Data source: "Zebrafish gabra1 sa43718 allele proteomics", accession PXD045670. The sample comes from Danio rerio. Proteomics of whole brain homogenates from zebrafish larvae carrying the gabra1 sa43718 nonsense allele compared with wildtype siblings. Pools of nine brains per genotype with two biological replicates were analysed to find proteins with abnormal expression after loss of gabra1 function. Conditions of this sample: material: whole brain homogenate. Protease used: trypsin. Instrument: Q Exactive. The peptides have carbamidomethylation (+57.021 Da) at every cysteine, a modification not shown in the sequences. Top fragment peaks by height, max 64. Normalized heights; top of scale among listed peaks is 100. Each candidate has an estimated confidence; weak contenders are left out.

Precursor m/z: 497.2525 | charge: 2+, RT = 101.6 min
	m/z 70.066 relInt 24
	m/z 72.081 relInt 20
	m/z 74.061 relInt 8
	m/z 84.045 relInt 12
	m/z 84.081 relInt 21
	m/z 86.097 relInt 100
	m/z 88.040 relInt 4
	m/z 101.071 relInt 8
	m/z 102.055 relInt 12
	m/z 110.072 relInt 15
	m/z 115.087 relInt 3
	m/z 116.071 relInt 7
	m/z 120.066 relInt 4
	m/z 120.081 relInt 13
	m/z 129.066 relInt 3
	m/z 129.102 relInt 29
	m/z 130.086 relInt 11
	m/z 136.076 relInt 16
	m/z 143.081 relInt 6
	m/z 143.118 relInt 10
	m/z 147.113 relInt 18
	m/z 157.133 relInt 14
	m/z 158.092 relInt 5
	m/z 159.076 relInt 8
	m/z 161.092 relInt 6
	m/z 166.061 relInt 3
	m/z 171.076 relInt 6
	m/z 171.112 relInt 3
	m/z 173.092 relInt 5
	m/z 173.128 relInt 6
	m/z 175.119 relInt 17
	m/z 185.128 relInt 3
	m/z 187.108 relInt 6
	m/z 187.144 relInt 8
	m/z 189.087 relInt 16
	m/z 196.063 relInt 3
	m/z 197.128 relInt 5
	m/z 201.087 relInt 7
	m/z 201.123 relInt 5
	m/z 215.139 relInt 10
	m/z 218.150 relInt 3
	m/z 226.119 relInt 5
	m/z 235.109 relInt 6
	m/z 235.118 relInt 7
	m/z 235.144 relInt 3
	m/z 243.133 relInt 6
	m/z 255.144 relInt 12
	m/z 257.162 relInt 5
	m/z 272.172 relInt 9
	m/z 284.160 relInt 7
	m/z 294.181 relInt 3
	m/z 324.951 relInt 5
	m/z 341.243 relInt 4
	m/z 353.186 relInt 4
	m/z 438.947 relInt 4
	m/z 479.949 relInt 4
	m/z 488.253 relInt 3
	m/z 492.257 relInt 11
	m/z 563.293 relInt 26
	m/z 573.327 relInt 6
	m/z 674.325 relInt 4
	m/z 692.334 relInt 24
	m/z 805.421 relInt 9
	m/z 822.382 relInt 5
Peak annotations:
  175.119 y1
  272.172 y2
  492.257 y4
  563.293 y5
  692.334 y6
  805.421 y7
  189.087 b2
  158.092 y1-NH3
  255.144 y2-NH3
  674.325 y6-H2O
  171.076 b2-H2O
  284.160 b3-H2O
  161.092 a2
  488.253 precursor-H2O++
  101.071 internal AG-CO
  129.066 internal AG
  173.092 internal EA-CO
  187.144 internal TI-CO
  197.128 internal TI-H2O
  201.087 internal EA
  215.139 internal TI
  243.133 internal IE
  70.066 immonium P
  74.061 immonium T
  84.045 immonium E-H2O
  86.097 immonium L/I
  102.055 immonium E
  136.076 immonium Y
Top hit: STIEAGYPR 0.99
Modified residues: none; Error: -2.3 ppm; Matched intensity: 58%; Cleavages seen: 6 of 8; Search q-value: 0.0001; Source protein: Cellular retinaldehyde-binding protein a (rlbp1a, Q6PC74); Position in protein: 137-145; Taxon: Danio rerio; Measured neutral mass: 992.490 Da; Stretches of unproven order: S1-T2, G6-Y7